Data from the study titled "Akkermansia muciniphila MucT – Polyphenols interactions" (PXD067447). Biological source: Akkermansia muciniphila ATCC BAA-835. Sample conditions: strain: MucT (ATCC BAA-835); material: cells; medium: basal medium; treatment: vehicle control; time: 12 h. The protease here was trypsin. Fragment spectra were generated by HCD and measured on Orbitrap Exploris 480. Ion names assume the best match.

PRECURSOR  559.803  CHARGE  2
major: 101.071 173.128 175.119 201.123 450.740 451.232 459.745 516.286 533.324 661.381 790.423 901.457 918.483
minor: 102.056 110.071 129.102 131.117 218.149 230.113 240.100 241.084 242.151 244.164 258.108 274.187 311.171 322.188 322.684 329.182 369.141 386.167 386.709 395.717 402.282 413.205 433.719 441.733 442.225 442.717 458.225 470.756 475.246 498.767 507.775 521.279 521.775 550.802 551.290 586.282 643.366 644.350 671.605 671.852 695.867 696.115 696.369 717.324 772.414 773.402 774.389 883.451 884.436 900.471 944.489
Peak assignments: 175.119: y1 | 274.187: y2 | 402.282: y3 | 533.324: y4 | 661.381: y5 | 790.423: y6 | 395.717: y6++ | 918.483: y7 | 459.745: y7++ | 516.286: y8++ | 201.123: b2 | 329.182: b3 | 458.225: b4 | 586.282: b5 | 717.324: b6 | 944.489: b8 | 644.350: y5-NH3 | 322.684: y5-NH3++ | 772.414: y6-H2O | 773.402: y6-NH3 | 386.709: y6-H2O++ | 900.471: y7-H2O | 901.457: y7-NH3 | 450.740: y7-H2O++ | 451.232: y7-NH3++ | 507.775: y8-NH3++ | 311.171: b3-H2O | 173.128: a2 | 550.802: p-H2O++ | 551.290: p-NH3++ | 230.113: QE-CO internal | 240.100: QE-H2O internal | 242.151: LQ internal | 258.108: QE internal | 386.167: QEQ internal | 101.071: imm Q | 102.056: imm E
Call: SLQEQMKVR (confident)
PTMs: none
Formula: C46H83N15O15S
Theoretical neutral mass: 1117.5914 Da
Matched intensity: 90%
Cleavages seen: 8 of 8
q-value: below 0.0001
Protein's organism: Akkermansia muciniphila
Precursor neutral mass: 1117.591 Da
Residues whose order the peaks leave open: none